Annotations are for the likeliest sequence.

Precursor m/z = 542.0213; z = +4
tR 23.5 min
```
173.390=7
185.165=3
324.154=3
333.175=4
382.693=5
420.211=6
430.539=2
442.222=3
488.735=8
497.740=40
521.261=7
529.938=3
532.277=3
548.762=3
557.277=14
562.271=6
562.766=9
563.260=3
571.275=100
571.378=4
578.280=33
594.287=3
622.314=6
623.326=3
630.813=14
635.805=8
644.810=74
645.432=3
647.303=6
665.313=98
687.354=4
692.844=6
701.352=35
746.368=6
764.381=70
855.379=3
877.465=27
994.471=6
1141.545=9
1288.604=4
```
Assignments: 333.175: y3; 420.211: y4; 521.261: y5; 578.280: y6; 665.313: y7; 764.381: y8; 382.693: y8++; 877.465: y9; 994.471: b10; 497.740: b10++; 1141.545: b11; 571.275: b11++; 1288.604: b12; 644.810: b12++; 701.352: b13++; 529.938: b15+++; 647.303: y7-H2O; 324.154: y7-H2O++; 746.368: y8-H2O; 488.735: b10-H2O++; 562.271: b11-H2O++; 562.766: b11-NH3++; 635.805: b12-H2O++; 692.844: b13-NH3++
Interpretation: TGKPHSNGSQFFIVSGTSGEK
Estimated probability: 0.90
PTMs: none | Molecular formula: C94H145N27O32 | Calculated mass: 2164.0549 Da | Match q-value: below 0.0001 | Source protein: Peptidyl-prolyl cis-trans isomerase (cypB, A0A0D8FTG1) | Residues: 194-214 | Protein's organism: Ferrimicrobium acidiphilum | Observed mass: 2164.056 Da | Peptide ends: one end was not made by the enzyme | Stretches of unproven order: T1-Q10, G19-K21

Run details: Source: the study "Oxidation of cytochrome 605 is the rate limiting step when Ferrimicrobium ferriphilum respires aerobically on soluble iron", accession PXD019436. The biological material was derived from Ferrimicrobium acidiphilum DSM 19497. Sample details: run type: fraction series; strain: DSM 19497; material: cells; fraction: basic reverse phase fraction 10. Proteolytic enzyme: trypsin. The measurements used Orbitrap Fusion as the mass spectrometer and HCD for fragmentation.